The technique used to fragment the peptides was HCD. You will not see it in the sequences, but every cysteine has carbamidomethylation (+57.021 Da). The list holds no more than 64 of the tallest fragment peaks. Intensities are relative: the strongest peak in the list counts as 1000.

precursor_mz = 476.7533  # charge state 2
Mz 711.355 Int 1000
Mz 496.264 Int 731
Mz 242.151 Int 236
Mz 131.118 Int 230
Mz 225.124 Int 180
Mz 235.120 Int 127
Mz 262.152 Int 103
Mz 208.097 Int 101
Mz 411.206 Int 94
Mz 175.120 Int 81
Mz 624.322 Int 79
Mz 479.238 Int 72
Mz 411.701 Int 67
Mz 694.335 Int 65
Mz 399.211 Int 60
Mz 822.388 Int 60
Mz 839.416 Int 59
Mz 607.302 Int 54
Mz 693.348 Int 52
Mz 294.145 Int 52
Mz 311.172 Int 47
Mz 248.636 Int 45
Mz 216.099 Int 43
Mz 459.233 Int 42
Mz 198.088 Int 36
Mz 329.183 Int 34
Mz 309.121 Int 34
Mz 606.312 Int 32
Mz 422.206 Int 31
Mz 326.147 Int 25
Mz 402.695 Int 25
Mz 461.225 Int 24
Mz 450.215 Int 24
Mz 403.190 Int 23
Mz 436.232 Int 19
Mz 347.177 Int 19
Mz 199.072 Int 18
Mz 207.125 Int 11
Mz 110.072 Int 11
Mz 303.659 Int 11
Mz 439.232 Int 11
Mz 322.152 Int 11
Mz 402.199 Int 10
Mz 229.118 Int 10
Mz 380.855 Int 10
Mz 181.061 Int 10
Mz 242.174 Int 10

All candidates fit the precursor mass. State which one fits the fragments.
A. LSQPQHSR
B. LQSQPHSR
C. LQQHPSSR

Candidate B: LQSQPHSR.

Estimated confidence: confident, 99%
Fragment assignments: 110.072 = immonium H, 175.120 = y1, 198.088 = QS-H2O internal, 207.125 = PH-CO internal, 216.099 = QS internal, 225.124 = b2-NH3, 235.120 = PH internal, 242.151 = b2, 248.636 = y4^2+, 262.152 = y2, 303.659 = y5-H2O^2+, 311.172 = b3-H2O, 322.152 = PHS internal, 329.183 = b3, 347.177 = y6-H2O^2+, 399.211 = y3, 411.206 = y7-H2O^2+, 411.701 = y7-NH3^2+, 439.232 = b4-H2O, 450.215 = SQPH internal, 479.238 = y4-NH3, 496.264 = y4, 606.312 = y5-H2O, 607.302 = y5-NH3, 624.322 = y5, 693.348 = y6-H2O, 694.335 = y6-NH3, 711.355 = y6, 822.388 = y7-NH3, 839.416 = y7